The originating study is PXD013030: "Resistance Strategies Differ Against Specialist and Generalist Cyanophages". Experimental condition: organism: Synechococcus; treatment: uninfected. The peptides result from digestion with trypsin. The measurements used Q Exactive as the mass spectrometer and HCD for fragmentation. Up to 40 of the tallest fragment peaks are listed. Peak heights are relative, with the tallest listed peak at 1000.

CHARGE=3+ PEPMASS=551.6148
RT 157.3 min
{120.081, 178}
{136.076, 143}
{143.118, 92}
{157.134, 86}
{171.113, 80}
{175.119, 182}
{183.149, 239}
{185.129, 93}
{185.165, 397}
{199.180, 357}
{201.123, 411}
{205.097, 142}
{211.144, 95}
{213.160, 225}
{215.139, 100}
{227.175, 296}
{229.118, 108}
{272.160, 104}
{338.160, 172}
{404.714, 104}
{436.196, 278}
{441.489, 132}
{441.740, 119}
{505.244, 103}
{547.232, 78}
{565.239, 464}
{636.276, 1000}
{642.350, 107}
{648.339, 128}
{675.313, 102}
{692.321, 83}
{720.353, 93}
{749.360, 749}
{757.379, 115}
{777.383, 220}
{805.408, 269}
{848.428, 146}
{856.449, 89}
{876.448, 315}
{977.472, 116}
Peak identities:
175.119	y1
436.196	y3
565.239	y4
636.276	y5
749.360	y6
848.428	y7
977.472	y8
213.160	b2
805.408	b7
547.232	y4-H2O
185.165	a2
157.134	int LA-CO
185.129	int LA
201.123	int EV-CO
229.118	int EV
136.076	imm(Y)
Proposed peptide: IVYTAQEVLAETC[Carbamidomethyl]R - confident
Modified residues: carbamidomethylation on C13
Formula: C71H117N19O24S
Calculated mass: 1651.8240 Da
Explained intensity: 57%
Bonds covered: 8 of 13
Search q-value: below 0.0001